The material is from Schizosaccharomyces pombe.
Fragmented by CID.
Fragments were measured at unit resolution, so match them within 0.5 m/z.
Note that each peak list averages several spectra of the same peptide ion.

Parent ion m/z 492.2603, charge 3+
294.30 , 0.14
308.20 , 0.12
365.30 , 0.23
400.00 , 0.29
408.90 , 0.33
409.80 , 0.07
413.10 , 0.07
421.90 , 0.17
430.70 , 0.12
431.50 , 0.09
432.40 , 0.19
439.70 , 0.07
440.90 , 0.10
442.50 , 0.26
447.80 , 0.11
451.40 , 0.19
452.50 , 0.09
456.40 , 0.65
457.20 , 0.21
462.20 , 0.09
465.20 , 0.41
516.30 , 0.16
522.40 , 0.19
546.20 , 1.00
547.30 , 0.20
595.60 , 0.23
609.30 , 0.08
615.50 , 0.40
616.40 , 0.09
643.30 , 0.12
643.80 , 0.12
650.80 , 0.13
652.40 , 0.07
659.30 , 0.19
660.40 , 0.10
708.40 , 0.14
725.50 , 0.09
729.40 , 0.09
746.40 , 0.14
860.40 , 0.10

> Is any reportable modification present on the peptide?
No modifications to list.

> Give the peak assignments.
546.20 [y4+], 456.40 [b9-H2O++], 465.20 [b9++], 615.50 [b11++ or b6+], 408.90 [b8++], 547.30 [y4+ 13C], 522.40 [b10++], 432.40 [y3+], 659.30 [y5+], 516.30 [b5+], 746.40 [y6+], 650.80 [b12++], 308.20 [b6++], 430.70 [y7++], 660.40 [y5+ 13C], 860.40 [y7+], 729.40 [b7+]

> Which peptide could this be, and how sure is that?
1. HHIGAVNSINWAR, secure

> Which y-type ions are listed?
y3, y4, y5, y6 and y7.

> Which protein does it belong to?
Threonine synthase (thrc, Q42598), residues 227 to 239.

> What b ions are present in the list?
b5, b6, b7, b8, b9, b10 and b12.

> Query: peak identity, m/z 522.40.
Peak at m/z 522.40, assigned b10++: the first 10 residues (HHIGAVNSIN), charge 2+.